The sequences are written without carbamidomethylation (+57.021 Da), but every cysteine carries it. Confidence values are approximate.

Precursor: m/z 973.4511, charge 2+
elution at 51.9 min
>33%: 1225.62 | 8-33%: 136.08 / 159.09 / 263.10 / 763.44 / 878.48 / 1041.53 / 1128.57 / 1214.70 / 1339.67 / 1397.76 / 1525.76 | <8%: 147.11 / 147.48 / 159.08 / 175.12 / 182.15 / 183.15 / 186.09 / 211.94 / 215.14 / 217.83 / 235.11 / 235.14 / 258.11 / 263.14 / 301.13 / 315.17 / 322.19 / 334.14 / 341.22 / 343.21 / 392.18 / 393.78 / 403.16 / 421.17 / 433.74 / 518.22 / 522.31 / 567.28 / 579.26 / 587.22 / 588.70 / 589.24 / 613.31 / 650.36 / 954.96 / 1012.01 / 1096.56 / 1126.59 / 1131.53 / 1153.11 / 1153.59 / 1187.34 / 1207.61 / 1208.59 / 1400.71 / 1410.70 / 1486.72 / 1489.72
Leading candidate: FDASWNPSYDIQSIFR
Estimated confidence: strong, 90%
Chemical formula: C90H124N22O27
Precursor mass error: -6.7 ppm
Explained intensity: 69%
Source protein: Transcriptional regulator ATRX (ATRX, P46100)
Species: Homo sapiens
Neutral mass: 1944.888 Da
Annotated peaks:
mz,ion
136.08,immonium Y
159.09,immonium W
175.12,y1
235.11,a2
263.10,b2
301.13,int(WN)
322.19,y2
334.14,b3
392.18,int(YDI)
403.16,b4-H2O
421.17,b4
522.31,y4
589.24,b5-H2O
613.31,y10^2
650.36,y5
763.44,y6
878.48,y7
1041.53,y8
1128.57,y9
1207.61,y10-H2O
1208.59,y10-NH3
1225.62,y10
1339.67,y11
1525.76,y12

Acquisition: Biological source: Homo sapiens. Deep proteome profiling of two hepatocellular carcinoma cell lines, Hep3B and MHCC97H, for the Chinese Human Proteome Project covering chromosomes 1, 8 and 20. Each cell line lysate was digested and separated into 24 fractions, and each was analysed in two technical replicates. Experimental condition: run type: fraction series; strain: Hep3B; material: cells; health: hepatocellular carcinoma; method: Q Exactive, data-dependent LC-MS/MS; fraction: fraction 16. Which fragmentation method? HCD.